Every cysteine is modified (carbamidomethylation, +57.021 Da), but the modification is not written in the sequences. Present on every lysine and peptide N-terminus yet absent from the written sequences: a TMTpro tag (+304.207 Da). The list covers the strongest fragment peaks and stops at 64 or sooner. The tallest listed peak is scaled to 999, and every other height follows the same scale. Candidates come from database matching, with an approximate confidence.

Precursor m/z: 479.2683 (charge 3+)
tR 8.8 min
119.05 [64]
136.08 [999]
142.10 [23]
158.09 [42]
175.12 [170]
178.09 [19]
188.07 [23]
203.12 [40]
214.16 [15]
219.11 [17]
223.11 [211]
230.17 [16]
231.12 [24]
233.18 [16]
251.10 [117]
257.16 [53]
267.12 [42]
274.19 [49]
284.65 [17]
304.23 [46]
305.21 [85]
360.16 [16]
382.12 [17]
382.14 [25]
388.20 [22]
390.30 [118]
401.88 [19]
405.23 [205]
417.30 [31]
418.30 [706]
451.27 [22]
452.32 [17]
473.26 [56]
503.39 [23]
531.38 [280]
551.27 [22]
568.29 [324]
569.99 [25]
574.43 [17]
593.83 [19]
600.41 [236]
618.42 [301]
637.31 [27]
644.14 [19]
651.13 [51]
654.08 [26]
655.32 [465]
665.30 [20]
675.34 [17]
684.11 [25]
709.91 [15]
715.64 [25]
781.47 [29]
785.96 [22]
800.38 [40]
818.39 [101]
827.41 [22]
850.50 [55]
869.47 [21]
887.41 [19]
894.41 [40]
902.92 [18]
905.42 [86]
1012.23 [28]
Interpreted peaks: 175.12 -> y1; 274.19 -> y2; 405.23 -> y3; 568.29 -> y4; 284.65 -> y4++; 655.32 -> y5; 818.39 -> y6; 905.42 -> y7; 418.30 -> b1; 531.38 -> b2; 618.42 -> b3; 781.47 -> b4; 158.09 -> y1-NH3; 257.16 -> y2-NH3; 388.20 -> y3-NH3; 551.27 -> y4-NH3; 637.31 -> y5-H2O; 800.38 -> y6-H2O; 887.41 -> y7-H2O; 600.41 -> b3-H2O; 850.50 -> b5-H2O; 390.30 -> a1; 503.39 -> a2; 473.26 -> p-H2O+++; 203.12 -> internal MV-CO; 223.11 -> internal SY-CO; 231.12 -> internal MV; 251.10 -> internal SY; 382.14 -> internal SYM; 136.08 -> imm(Y); 305.21 -> tag ion
Putative peptide: LISYSYMVR
Match probability: 0.99
Mods: only the fixed ones
Formula: C60[13C]7H107N13[15N]2O17S
Monoisotopic mass: 1434.7866 Da
Precursor mass error: -2.4 ppm
Explained intensity: 86%
Backbone bonds with an ion: 8 of 8
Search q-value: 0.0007
Source protein: Epoxide hydrolase 1 (EPHX1, P07099)
Residues: 420-428

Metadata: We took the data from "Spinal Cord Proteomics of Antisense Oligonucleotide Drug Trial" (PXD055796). Derived from Homo sapiens. Proteolysis: trypsin. The peptide ions were fragmented by HCD; the mass spectrometer was Orbitrap Astral.